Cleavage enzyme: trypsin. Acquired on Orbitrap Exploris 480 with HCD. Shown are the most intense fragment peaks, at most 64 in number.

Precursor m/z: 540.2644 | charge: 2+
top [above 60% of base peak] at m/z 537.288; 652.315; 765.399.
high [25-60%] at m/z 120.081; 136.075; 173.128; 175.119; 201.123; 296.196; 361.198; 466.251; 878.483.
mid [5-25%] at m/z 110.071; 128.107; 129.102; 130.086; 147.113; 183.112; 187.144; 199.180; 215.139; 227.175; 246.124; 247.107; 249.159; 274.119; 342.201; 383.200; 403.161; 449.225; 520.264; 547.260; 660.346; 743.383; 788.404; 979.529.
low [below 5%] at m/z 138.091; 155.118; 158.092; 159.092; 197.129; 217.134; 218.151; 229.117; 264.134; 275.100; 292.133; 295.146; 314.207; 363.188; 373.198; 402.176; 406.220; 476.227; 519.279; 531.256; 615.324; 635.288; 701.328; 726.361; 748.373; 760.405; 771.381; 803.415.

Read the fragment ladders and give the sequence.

Precursor neutral mass is 1078.514 Da (m/z 540.2644, charge state 2+).

y fragments, read from the C-terminus, starting with one water and one proton (19.018):
y1 175.119: +156.101 = R
y2 361.198: +186.079 = W
y3 476.227: +115.029 = D
y4 547.260: +71.033 = A
y5 660.346: +113.086 = L/I
y6 788.404: +128.058 = Q
Spacing between the final y ion and MH+: 291.12 = a gap, perhaps Q + Y

That gives [gap 291.12]QLADWR; these steps do not settle the rest. Leu and Ile weigh the same, so both are written L.

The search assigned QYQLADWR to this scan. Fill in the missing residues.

291.12 Da is QY, whose residues add up to 291.122.
Calculated mass 1078.520 Da; observed 1078.514 Da.

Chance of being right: 99%
Annotation: immonium Y at 136.075 | y1-NH3 at 158.092 | immonium W at 159.092 | y1 at 175.119 | a2 at 264.134 | b2-H2O at 274.119 | b2-NH3 at 275.100 | b2 at 292.133 | y2 at 361.198 | b3-H2O at 402.176 | b3-NH3 at 403.161 | y3 at 476.227 | parent-H2O 2+ at 531.256 | y4 at 547.260 | y5 at 660.346 | b6-H2O at 701.328 | y6-NH3 at 771.381 | y6 at 788.404